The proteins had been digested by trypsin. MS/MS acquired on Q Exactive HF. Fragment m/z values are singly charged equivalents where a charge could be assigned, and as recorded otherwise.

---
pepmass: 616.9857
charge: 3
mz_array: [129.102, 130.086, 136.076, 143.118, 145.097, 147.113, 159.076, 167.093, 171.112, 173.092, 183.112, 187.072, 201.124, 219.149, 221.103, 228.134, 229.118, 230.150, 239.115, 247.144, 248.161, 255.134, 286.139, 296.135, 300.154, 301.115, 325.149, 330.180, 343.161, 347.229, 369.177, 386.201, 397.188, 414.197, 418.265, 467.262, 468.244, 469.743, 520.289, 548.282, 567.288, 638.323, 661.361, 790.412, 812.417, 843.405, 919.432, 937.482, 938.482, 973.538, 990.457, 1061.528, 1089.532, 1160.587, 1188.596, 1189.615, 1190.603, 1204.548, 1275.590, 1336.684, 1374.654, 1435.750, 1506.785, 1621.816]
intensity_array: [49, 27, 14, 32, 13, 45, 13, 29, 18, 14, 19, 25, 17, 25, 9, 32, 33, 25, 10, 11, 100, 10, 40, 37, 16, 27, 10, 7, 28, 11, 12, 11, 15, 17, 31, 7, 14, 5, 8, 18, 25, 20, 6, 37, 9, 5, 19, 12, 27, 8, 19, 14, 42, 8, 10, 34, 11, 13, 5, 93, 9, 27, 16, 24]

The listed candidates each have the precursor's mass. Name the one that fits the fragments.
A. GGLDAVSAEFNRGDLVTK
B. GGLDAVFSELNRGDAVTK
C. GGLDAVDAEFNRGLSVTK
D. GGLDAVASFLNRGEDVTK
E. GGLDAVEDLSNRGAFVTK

B, peptide GGLDAVFSELNRGDAVTK.

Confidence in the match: confident, 99%
Ions assigned: y2+ at 248.16; y12+ at 1336.68; y1-H2O+ at 129.10; y1+ at 147.11; int GLD at 286.14; y11+ at 1189.62; b3+ at 228.13; y4+ at 418.27; b4+ at 343.16; y1-NH3+ at 130.09; y13+ at 1435.75; y2-H2O+ at 230.15; y15+ at 1621.82; b5+ at 414.20; y4-NH3++ at 201.12; int LDA at 300.15; y14+ at 1506.79; y3+ at 347.23; a5+ at 386.20; b4-H2O+ at 325.15; y9+ at 973.54; b17-NH3++ at 843.41